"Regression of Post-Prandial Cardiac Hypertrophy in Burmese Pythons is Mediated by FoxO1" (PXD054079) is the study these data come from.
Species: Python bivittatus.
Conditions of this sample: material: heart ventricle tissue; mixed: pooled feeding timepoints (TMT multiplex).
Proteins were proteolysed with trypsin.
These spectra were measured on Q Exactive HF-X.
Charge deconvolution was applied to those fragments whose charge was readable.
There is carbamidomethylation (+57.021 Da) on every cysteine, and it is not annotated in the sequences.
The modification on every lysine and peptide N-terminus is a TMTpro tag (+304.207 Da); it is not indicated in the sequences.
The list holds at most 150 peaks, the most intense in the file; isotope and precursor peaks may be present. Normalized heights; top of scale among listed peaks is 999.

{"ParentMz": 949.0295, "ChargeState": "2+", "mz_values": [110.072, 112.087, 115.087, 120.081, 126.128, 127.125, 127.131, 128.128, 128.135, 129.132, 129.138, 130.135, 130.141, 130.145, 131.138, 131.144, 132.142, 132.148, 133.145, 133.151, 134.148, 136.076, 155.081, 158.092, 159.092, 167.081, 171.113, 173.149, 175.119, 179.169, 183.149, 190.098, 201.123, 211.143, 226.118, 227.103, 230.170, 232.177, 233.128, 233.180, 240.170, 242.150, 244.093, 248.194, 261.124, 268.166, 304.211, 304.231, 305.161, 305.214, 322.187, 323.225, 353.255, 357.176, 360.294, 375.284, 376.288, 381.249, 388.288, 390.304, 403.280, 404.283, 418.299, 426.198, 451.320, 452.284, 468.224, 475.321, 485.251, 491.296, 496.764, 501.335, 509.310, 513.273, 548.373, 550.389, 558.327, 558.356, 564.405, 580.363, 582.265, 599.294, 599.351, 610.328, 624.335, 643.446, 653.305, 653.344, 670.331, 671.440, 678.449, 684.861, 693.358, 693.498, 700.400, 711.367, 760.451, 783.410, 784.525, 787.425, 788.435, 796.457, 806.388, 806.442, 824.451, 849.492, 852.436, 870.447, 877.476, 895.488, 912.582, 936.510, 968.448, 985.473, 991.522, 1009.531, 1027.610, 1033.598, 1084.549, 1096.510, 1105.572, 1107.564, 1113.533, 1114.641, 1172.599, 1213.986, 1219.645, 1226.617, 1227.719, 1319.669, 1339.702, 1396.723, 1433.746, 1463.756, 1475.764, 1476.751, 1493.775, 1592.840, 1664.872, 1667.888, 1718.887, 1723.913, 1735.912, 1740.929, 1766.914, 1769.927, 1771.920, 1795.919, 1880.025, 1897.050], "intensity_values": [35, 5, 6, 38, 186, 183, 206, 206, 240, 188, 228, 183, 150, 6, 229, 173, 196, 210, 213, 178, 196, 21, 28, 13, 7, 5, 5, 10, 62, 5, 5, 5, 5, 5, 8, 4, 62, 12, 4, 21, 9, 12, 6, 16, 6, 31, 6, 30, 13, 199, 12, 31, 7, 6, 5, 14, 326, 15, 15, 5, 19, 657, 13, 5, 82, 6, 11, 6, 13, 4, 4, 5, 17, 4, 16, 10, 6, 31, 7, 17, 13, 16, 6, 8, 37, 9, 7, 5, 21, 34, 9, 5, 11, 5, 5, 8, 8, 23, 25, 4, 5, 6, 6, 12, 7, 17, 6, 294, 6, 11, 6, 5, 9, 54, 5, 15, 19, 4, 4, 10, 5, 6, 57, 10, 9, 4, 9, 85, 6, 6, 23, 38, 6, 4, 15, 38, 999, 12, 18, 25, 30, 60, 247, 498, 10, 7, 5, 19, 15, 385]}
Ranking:
1) VPGILQDSIANYFR [high]
Modifications: only the fixed ones | Elemental formula: C81[13C]7H138N20[15N]2O24 | Cleavages seen: 13 of 13 | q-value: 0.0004 | Protein: Peroxisomal carnitine O-octanoyltransferase (CROT, A0A9F2N7C4) | Position in protein: 168-181 | Species: Python bivittatus | Neutral mass: 1896.044 Da
Explained peaks: 175.119 -> y1+, 322.187 -> y2+, 485.251 -> y3+, 599.294 -> y4+, 670.331 -> y5+, 783.410 -> y6+, 870.447 -> y7+, 985.473 -> y8+, 1113.533 -> y9+, 1226.617 -> y10+, 1339.702 -> y11+, 1396.723 -> y12+, 1493.775 -> y13+, 404.283 -> b1+, 501.335 -> b2+, 558.356 -> b3+, 671.440 -> b4+, 784.525 -> b5+, 912.582 -> b6+, 1027.610 -> b7+, 1114.641 -> b8+, 1227.719 -> b9+, 158.092 -> y1-NH3+, 305.161 -> y2-NH3+, 468.224 -> y3-NH3+, 582.265 -> y4-NH3+, 653.305 -> y5-NH3+, 852.436 -> y7-H2O+, 968.448 -> y8-NH3+, 1096.510 -> y9-NH3+, 1475.764 -> y13-H2O+, 1476.751 -> y13-NH3+, 376.288 -> a1+, 643.446 -> a4+, 1897.050 -> precursor+, 155.081 -> internal PG, 171.113 -> internal GI, 201.123 -> internal SI, 242.150 -> internal LQ, 244.093 -> internal QD, 268.166 -> internal PGI, 357.176 -> internal LQD, 381.249 -> internal PGIL, 509.310 -> internal PGILQ, 624.335 -> internal PGILQD, 112.087 -> Imm-R-NH3, 120.081 -> Imm-F, 136.076 -> Imm-Y, 305.214 -> whole tag, 126.128 -> tag reporter, 127.125 -> tag reporter, 127.131 -> tag reporter, 128.128 -> tag reporter, 128.135 -> tag reporter, 129.132 -> tag reporter, 129.138 -> tag reporter, 130.135 -> tag reporter, 130.141 -> tag reporter, 130.145 -> tag reporter, 131.138 -> tag reporter, 131.144 -> tag reporter, 132.142 -> tag reporter, 132.148 -> tag reporter, 133.145 -> tag reporter, 133.151 -> tag reporter, 134.148 -> tag reporter